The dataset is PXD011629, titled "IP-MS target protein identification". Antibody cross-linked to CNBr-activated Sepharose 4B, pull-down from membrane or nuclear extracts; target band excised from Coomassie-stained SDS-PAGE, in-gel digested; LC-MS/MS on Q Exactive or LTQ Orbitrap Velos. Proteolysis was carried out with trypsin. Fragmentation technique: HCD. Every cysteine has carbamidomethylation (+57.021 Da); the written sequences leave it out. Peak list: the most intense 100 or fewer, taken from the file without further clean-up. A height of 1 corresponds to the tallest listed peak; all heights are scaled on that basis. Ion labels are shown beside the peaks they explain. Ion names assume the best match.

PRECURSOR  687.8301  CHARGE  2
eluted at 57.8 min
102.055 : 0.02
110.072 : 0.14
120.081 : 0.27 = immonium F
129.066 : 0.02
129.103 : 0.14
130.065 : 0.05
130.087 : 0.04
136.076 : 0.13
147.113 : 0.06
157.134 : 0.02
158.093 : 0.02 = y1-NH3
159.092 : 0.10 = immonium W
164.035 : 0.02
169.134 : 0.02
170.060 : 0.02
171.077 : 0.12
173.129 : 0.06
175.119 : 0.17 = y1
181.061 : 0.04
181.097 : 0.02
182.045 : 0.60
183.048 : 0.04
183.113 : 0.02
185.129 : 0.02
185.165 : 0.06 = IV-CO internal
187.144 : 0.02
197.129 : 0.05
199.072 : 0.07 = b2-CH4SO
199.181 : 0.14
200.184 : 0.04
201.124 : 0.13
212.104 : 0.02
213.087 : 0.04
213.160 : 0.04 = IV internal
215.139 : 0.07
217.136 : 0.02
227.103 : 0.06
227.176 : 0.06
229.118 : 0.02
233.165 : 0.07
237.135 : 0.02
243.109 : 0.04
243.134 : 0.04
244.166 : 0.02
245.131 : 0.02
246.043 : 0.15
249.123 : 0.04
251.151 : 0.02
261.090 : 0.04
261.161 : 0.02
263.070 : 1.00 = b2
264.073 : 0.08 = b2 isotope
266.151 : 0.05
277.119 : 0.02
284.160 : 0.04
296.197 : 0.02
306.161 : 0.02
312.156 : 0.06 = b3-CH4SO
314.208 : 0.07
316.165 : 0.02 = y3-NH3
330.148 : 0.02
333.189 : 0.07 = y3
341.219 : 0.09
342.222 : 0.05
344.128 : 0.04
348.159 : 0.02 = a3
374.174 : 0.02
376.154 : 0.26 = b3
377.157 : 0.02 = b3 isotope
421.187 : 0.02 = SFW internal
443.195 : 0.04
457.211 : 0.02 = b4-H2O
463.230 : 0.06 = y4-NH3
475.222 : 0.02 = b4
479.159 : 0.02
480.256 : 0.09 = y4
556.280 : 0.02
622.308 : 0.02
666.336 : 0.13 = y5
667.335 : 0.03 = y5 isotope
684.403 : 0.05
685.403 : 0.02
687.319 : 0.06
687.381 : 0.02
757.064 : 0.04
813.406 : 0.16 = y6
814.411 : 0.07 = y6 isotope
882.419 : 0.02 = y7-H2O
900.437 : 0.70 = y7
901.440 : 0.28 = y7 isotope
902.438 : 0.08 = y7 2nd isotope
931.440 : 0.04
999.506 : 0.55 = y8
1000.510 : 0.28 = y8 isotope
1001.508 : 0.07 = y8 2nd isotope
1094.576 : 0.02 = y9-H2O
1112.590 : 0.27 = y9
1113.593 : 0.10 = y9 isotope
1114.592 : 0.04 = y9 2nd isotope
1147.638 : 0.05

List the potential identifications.
DM(+15.99)IVSFWFGTR
Confidence: 99%
Lower-ranked matches: n/a

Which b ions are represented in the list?
b2, b3 and b4.